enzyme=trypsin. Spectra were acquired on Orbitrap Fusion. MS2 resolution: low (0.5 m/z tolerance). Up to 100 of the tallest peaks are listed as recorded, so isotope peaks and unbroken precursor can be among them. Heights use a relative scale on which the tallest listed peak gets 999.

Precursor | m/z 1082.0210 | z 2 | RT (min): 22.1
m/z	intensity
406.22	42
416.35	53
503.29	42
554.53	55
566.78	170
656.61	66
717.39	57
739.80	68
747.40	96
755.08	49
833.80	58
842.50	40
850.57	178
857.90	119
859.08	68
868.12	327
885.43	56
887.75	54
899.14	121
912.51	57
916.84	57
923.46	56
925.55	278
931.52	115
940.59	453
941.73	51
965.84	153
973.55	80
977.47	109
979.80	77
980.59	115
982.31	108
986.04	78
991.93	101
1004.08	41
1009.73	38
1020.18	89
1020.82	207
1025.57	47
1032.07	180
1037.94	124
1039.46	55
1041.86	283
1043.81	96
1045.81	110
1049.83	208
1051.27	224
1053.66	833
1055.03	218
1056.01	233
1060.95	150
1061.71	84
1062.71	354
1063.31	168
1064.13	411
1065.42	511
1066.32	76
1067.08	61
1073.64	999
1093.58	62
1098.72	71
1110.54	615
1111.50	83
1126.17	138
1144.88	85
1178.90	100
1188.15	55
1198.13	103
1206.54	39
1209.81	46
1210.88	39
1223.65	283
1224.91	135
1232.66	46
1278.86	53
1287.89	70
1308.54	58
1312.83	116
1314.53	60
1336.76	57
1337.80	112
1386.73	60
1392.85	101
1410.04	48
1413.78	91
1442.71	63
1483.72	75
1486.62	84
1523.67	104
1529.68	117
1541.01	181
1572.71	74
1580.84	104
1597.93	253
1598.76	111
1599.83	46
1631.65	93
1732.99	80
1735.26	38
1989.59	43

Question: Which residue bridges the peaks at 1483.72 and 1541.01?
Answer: A residue mass of 57.02, that of glycine (G), matches the observed gap of 57.29.

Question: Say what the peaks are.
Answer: 406.22 y_4+, 850.57 y_8-H2O+, 868.12 y_17++, 912.51 a_9+, 923.46 b_9-NH3+, 940.59 b_9+, 941.73 b_9+ isotope, 1025.57 a_10+, 1053.66 y_10+ or b_10+, 1110.54 y_11+, 1111.50 y_11+ isotope, 1206.54 y_12-NH3+, 1223.65 y_12+, 1278.86 b_13-NH3+, 1336.76 y_13+, 1392.85 b_14-NH3+, 1483.72 y_14+, 1541.01 y_15+, 1572.71 b_15+, 1580.84 y_16-NH3+, 1597.93 y_16+, 1598.76 y_16+ isotope

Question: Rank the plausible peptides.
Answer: AKDNHGGFIIGGQNYGQGSSR [near certain]

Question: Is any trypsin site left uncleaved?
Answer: Cleavage was missed after K2, for a total of 1.